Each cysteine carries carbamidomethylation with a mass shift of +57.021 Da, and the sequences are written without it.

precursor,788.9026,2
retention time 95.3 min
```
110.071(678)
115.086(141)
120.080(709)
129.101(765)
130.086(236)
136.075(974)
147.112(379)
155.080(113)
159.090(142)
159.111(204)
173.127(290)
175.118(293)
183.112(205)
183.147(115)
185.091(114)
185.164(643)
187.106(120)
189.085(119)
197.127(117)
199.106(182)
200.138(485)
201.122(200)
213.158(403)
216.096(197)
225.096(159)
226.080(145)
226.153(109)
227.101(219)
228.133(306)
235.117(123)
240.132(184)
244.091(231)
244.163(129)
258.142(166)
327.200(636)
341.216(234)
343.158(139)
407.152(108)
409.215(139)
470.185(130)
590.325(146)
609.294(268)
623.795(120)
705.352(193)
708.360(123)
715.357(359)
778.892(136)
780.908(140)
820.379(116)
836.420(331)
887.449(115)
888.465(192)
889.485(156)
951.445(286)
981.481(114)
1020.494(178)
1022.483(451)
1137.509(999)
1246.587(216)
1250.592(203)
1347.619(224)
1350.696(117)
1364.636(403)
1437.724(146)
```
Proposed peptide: VINIDADQVAEYAR
ID confidence: 99%
Close rivals: -
Calculated mass: 1575.7893 Da
Bonds covered: 10 of 13
Protein: HEPN domain-containing protein (sacs2, A0A671Z436)
Position in protein: 636-649
Precursor neutral mass: 1575.791 Da
Order taken from the database: V1-I2, A10-E11, Y12-A13
Annotated peaks: y1 (175.118), y3 (409.215), y5 (609.294), y6 (708.360), y7 (836.420), y8 (951.445), y9 (1022.483), y10 (1137.509), y11 (1250.592), y12 (1364.636), b2 (213.158), b3 (327.200), y12-NH3 (1347.619), a2 (185.164), int. INI (341.216), int. NID (343.158), imm. Y (136.075)

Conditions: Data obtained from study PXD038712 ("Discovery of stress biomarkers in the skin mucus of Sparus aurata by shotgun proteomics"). The sample under study is from Sparus aurata. The sample: material: skin mucus; treatment: hypoxia. Digestion: trypsin. The mass spectrometer was Q Exactive.